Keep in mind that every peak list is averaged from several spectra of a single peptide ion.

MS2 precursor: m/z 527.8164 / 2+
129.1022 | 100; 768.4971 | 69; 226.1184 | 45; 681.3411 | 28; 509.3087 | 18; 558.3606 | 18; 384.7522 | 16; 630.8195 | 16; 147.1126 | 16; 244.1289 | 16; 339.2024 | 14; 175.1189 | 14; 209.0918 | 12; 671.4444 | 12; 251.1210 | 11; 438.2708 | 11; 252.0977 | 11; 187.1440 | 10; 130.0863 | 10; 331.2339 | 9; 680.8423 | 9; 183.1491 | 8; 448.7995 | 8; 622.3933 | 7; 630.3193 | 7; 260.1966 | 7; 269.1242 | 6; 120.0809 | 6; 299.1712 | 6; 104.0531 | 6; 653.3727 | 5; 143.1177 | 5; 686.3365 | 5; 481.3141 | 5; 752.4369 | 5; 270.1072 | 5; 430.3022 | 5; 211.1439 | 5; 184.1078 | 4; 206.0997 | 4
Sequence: [Carbamyl]-DKPLGAVALK (95%)
Mods: carbamylation on the N-terminus
Chemical formula: C47H83N13O14
Calculated mass: 1053.6182 Da
Share of listed intensity explained: 57%
Protein match: Maltose/maltodextrin-binding periplasmic protein (malE, P0AEX9)
Residues: 322-331
Residues the ladder does not order: G5-A6
Explained peaks: 147.1126 -> y1; 260.1966 -> y2; 331.2339 -> y3; 430.3022 -> y4; 558.3606 -> y6; 671.4444 -> y7; 768.4971 -> y8; 384.7522 -> y8++; 448.7995 -> y9++; 129.1022 -> y1-H2O; 130.0863 -> y1-NH3; 269.1242 -> b2-H2O; 270.1072 -> b2-NH3; 299.1712 -> internal-GAVA; 339.2024 -> internal-PLGA; 438.2708 -> internal-PLGAV; 509.3087 -> internal-PLGAVA

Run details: Sample species: Escherichia coli. Fragmented using HCD.